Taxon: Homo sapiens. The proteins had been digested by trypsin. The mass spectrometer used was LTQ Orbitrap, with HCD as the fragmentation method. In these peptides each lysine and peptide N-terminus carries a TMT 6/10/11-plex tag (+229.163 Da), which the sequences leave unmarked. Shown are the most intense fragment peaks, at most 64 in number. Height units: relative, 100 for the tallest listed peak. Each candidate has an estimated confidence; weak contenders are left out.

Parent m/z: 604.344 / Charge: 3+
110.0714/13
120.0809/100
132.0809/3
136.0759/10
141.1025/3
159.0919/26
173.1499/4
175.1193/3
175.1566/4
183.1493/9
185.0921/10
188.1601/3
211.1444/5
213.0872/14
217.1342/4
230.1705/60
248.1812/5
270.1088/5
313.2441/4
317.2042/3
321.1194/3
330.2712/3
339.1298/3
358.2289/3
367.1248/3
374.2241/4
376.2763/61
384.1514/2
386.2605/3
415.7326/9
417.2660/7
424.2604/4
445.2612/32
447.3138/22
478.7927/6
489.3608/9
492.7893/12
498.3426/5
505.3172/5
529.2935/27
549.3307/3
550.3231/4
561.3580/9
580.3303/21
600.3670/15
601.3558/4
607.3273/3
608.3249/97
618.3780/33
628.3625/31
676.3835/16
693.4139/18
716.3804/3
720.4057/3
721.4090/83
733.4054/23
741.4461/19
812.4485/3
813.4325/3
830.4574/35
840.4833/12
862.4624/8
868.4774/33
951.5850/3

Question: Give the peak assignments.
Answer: Imm-F 120.0809; Imm-Y 136.0759; int(LP-CO) 183.1493; int(PD-CO) 185.0921; int(LP) 211.1444; int(PD) 213.0872; intact tag 230.1705; int(PDG) 270.1088; b1 317.2042; b2 374.2241; y1 376.2763; int(PDGN) 384.1514; y6++ 415.7326; a3 417.2660; b3 445.2612; y2 447.3138; y3 561.3580; a4 580.3303; y4-H2O 600.3670; y4-NH3 601.3558; b4 608.3249; y4 618.3780; a5 693.4139; y5-NH3 716.3804; b5 721.4090; y5 733.4054; y6-H2O 812.4485; y6-NH3 813.4325; y6 830.4574; a6 840.4833; b6 868.4774

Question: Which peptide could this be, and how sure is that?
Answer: SGAYLFLPDGNAK
Conf.: firm, 99%

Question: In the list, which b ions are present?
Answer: b1, b2, b3, b4, b5 and b6.

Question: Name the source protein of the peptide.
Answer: Alpha-mannosidase 2 (MAN2A1, Q16706), residues 805 to 817.